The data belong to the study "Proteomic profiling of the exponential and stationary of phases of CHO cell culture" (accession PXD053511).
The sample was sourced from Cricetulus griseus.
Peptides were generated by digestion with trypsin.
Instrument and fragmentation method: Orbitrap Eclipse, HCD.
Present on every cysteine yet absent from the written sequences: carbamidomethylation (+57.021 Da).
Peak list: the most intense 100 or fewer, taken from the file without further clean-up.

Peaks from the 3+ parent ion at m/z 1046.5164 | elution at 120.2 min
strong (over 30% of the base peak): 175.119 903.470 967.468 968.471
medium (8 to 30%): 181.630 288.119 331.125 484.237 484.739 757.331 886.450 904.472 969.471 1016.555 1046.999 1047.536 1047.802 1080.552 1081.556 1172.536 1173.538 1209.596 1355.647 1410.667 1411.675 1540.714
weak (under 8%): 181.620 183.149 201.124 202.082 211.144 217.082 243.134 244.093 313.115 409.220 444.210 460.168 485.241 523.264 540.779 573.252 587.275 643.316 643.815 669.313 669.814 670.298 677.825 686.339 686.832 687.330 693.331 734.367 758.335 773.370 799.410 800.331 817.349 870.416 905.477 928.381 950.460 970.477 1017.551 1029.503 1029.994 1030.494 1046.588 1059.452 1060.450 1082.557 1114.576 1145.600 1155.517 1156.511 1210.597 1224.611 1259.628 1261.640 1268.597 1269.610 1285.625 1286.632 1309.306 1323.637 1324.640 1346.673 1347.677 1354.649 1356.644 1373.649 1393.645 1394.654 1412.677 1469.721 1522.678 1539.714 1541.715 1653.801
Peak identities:
175.119	y1
409.220	y3
523.264	y4
670.298	y5
757.331	y6
870.416	y7
967.468	y8
484.237	y8++
1080.552	y9
540.779	y9++
1209.596	y10
1323.637	y11
1410.667	y12
1539.714	y13
217.082	b2
288.119	b3
817.349	b8
1059.452	b10
1172.536	b11
1285.625	b12
693.331	y6-CH4SO
903.470	y8-CH4SO
1016.555	y9-CH4SO
1145.600	y10-CH4SO
1346.673	y12-CH4SO
1393.645	y12-NH3
1522.678	y13-NH3
800.331	b8-NH3
928.381	b9-NH3
1155.517	b11-NH3
1268.597	b12-NH3
1354.649	b13-H2O
183.149	internal LP-CO
201.124	internal LS
202.082	internal SN
211.144	internal LP
243.134	internal LE
244.093	internal NE
313.115	internal ESN-H2O
331.125	internal ESN
444.210	internal LESN
460.168	internal ESNE
484.739	y8++ M+1
485.241	y8++ M+2
758.335	y6 M+1
904.472	y8-CH4SO M+1
905.477	y8-CH4SO M+2
968.471	y8 M+1
969.471	y8 M+2
970.477	y8 M+3
1017.551	y9-CH4SO M+1
1060.450	b10 M+1
1081.556	y9 M+1
1082.557	y9 M+2
1156.511	b11-NH3 M+1
1173.538	b11 M+1
1210.597	y10 M+1
1269.610	b12-NH3 M+1
1286.632	b12 M+1
1324.640	y11 M+1
1347.677	y12-CH4SO M+1
1394.654	y12-NH3 M+1
1411.675	y12 M+1
1412.677	y12 M+2
1540.714	y13 M+1
1541.715	y13 M+2
Best candidate: SEAMNGNLQNILSLLESNELPLSM[Oxidation]NSFR (99%)
PTMs: oxidation on M24 | Calculated monoisotopic mass: 3136.5169 Da | Intensity explained: 77% | Bonds covered: 18 of 27 | Organism: Cricetulus griseus | Observed mass: 3136.527 Da | Stretches of unproven order: S1-E2, M4-L8, Q9-N10, S13-L15, S26-F27